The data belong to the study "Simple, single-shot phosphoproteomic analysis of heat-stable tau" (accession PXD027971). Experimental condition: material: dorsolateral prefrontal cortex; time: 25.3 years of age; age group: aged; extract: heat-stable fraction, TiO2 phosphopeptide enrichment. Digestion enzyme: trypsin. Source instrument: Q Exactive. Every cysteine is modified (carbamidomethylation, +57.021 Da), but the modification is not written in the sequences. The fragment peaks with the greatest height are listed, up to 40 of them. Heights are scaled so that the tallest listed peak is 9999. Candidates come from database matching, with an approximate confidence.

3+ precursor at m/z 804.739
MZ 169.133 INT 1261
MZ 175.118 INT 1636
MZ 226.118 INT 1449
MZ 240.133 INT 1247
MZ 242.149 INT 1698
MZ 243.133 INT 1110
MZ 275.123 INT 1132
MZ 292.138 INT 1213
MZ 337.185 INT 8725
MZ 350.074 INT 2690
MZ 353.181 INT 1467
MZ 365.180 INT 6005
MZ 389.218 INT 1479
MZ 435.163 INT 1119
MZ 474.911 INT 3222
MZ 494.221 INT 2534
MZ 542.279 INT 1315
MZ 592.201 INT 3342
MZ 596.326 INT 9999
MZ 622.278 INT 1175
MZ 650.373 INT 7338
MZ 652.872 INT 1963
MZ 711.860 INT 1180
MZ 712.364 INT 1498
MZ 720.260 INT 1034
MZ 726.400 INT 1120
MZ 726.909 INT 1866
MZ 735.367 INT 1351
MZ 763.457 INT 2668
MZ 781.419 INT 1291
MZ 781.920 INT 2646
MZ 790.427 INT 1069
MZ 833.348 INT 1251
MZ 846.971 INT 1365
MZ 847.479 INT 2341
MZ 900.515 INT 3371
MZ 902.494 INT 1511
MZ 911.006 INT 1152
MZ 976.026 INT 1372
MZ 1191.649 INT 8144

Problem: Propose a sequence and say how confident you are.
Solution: [Gln->pyro-Glu]-QGT[Phospho]LEQLQFIPGHHLPQHLR
How sure: 99%
Close rivals: n/a

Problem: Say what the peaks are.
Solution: {"596.33": "y10++", "1191.65": "y10", "650.37": "y5", "365.18": "b4-H3PO4", "900.52": "y7", "592.20": "b5", "350.07": "b3", "763.46": "y6", "781.92": "y13-NH3++", "494.22": "b5-H3PO4", "847.48": "y14++ 13C", "652.87": "y11++", "242.15": "int. QL", "175.12": "y1", "902.49": "y15-NH3++", "389.22": "int. LQF", "226.12": "int. PQ", "846.97": "y14++", "735.37": "b7-H3PO4", "542.28": "int. PGHHL", "833.35": "b7", "292.14": "int. PGH", "622.28": "b6-H3PO4", "911.01": "y15++", "275.12": "int. HH", "726.40": "y12++", "243.13": "int. LE", "790.43": "y13++", "720.26": "b6"}

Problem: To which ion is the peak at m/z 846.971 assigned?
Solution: m/z 846.971: y14++, the last 14 residues (LQFIPGHHLPQHLR), charge 2+.

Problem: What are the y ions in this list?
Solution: y1, y5, y6, y7, y10, y11, y12, y13, y14 and y15.

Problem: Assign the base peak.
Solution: mz=596.326; ion=y10++; description=the last 10 residues (PGHHLPQHLR), charge 2+